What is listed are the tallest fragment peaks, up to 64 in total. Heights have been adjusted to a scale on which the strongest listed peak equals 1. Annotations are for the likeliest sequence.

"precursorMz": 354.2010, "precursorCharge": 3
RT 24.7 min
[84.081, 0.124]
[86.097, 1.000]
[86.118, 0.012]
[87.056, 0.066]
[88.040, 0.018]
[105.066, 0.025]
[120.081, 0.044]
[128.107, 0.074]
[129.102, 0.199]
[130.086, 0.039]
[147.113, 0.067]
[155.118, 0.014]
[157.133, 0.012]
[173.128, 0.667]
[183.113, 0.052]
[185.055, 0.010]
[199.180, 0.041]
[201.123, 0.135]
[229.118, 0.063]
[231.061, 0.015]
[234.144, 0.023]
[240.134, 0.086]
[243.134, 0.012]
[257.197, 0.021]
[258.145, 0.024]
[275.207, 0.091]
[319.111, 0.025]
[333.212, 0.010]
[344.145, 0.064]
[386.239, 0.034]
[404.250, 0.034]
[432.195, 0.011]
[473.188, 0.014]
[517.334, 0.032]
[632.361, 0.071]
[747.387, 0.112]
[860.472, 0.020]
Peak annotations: y1 +K at 147.11; y2 +K at 275.21; y3 +E at 404.25; y4 +I at 517.33; y5 +D at 632.36; y6 +D at 747.39; y7 +L at 860.47; b2 +SI at 201.12; y1-H2O at 129.10; y1-NH3 at 130.09; y2-H2O at 257.20; y3-H2O at 386.24; b2-H2O at 183.11; a2 at 173.13; internal-LD at 229.12; internal-DD at 231.06; internal-EK-H2O at 240.13; internal-IE at 243.13; internal-EK at 258.15; internal-LDD at 344.15; internal-DDIE at 473.19; K-NH3 immonium at 84.08; L/I immonium at 86.10; D immonium at 88.04
Leading candidate: SILDDIEKK
Match confidence: secure
Formula: C46H81N11O17
Mass error: -0.0 ppm
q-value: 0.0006
Protein match: Nuclear segregation protein (PF3D7_0617200, C6KT13)
Protein positions: 79-87
Precursor neutral mass: 1059.581 Da

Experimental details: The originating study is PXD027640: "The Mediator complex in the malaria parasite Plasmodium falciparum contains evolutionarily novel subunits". Species: Plasmodium falciparum 3D7. Recorded for this sample: strain: 3D7; genotype: PfMed31 HA-tagged; treatment: bait: PfMed31-HA. Protease for the digest: trypsin. The instrument was Q Exactive.